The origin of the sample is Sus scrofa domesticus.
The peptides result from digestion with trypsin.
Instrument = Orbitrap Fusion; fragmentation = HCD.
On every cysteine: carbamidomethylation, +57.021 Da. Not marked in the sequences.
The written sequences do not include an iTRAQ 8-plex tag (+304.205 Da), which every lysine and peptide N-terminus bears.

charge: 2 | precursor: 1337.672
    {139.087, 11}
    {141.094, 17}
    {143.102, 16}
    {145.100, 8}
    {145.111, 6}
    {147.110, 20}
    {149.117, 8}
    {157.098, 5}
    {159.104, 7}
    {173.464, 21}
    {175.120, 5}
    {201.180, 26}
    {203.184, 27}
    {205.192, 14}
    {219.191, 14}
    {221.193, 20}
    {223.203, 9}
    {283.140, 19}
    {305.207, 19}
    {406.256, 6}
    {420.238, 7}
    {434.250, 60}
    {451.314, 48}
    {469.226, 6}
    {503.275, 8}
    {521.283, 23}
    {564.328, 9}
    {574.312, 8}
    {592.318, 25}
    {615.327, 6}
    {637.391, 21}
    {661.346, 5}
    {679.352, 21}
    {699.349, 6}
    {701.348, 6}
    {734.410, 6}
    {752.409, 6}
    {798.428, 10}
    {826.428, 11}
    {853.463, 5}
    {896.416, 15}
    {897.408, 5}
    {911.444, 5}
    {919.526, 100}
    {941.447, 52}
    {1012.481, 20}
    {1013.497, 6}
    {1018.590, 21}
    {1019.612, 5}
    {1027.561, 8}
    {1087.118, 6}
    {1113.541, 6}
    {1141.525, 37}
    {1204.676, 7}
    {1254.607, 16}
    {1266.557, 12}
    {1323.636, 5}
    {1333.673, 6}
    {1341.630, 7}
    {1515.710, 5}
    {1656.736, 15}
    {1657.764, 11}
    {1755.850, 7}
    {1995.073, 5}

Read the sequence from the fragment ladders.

The neutral mass calculated from the precursor m/z 1337.672 and charge 2+ is 2673.329 Da.

y fragments, read from the C-terminus, starting with one water and one proton (19.018):
y1 451.314: +432.296 = K(+304.21)
y2 637.391: +186.077 = W
y 919.526: +282.135 = a gap of unknown composition
y 1018.590: +99.064 = V
Final y -> MH+: 1655.75 = a gap of unknown composition

Take a proton (1.007) as the start and read the b series from the N-terminus:
b1 434.250: +433.243 = E with the terminal +304.21
b2 521.283: +87.033 = S
b3 592.318: +71.035 = A
b4 679.352: +87.034 = S
b5 826.428: +147.076 = F
b6 941.447: +115.019 = D
b7 1012.481: +71.034 = A
b8 1141.525: +129.044 = E
b9 1254.607: +113.082 = L/I
b10 1341.630: +87.023 = S
b 1656.736: +315.106 = tentatively E + W, order unknown

Sequence with mass gaps: ESASFDAELS<gap 315.106>V<gap 282.135>WK. Each L may be isoleucine.

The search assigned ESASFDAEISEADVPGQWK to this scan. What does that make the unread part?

Gap 315.106 -> EAD (315.107)
Gap 282.135 -> PGQ (282.133)
The whole peptide comes to 2673.338 Da, against 2673.329 measured.

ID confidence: almost certain
Explained peaks:
- internal PGQ, 283.14
- a(1), 406.26
- b(1), 434.25
- y(1), 451.31
- b(2)-H2O, 503.28
- b(2), 521.28
- a(3), 564.33
- b(3)-H2O, 574.31
- b(3), 592.32
- y(2), 637.39
- b(4)-H2O, 661.35
- b(4), 679.35
- a(5), 798.43
- b(5), 826.43
- y(5), 919.53
- b(6), 941.45
- b(7), 1012.48
- y(6), 1018.59
- b(8), 1141.53
- b(9), 1254.61
- b(10)-H2O, 1323.64
- b(10), 1341.63
- b(13), 1656.74